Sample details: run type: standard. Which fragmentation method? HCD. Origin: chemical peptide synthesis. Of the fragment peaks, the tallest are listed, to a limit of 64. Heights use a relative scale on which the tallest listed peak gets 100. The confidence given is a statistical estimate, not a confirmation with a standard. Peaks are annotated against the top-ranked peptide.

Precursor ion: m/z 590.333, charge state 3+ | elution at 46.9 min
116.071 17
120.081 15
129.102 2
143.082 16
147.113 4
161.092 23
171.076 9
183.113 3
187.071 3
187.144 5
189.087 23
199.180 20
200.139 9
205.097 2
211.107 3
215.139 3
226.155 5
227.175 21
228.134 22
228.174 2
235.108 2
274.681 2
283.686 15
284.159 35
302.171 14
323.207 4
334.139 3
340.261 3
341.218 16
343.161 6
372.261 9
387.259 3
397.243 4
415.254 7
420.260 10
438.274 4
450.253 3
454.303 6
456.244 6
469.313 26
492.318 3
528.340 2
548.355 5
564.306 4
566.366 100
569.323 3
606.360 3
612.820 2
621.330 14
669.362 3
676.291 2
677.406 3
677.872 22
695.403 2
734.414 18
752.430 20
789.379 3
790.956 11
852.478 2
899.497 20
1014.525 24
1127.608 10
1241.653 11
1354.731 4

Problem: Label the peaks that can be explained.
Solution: y1 (147.113) | y3 (372.261) | y4 (469.313) | y5 (566.366) | y5++ (283.686) | y6 (695.403) | y7 (752.430) | y8 (899.497) | y8++ (450.253) | y9 (1014.525) | y10 (1127.608) | y10++ (564.306) | y11 (1241.653) | y11++ (621.330) | y12 (1354.731) | y12++ (677.872) | y13++ (734.414) | y14++ (790.956) | b2 (189.087) | b3 (302.171) | b4 (415.254) | b5 (528.340) | y1-H2O (129.102) | y11-NH3++ (612.820) | y12-NH3++ (669.362) | b2-H2O (171.076) | b3-H2O (284.159) | b4-H2O (397.243) | b8-H2O (852.478) | a2 (161.092) | a4 (387.259) | internal GE (187.071) | internal TL-CO (187.144) | internal LL-CO (199.180) | internal LN-CO (200.139) | internal FG (205.097) | internal TL (215.139) | internal PK (226.155) | internal LL (227.175) | internal LN (228.134) | internal PPK (323.207) | internal FGE (334.139) | internal LLL (340.261) | internal LLN (341.218) | internal NLD (343.161) | internal PPPK (420.260) | internal LLLN (454.303) | internal LNLD (456.244) | imm F (120.081)

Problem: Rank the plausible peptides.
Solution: STLLLNLDFGEPPPKK - 0.99

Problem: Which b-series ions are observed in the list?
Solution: b2, b3, b4 and b5.

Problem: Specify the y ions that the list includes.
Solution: y1, y3, y4, y5, y6, y7, y8, y9, y10, y11, y12, y13 and y14.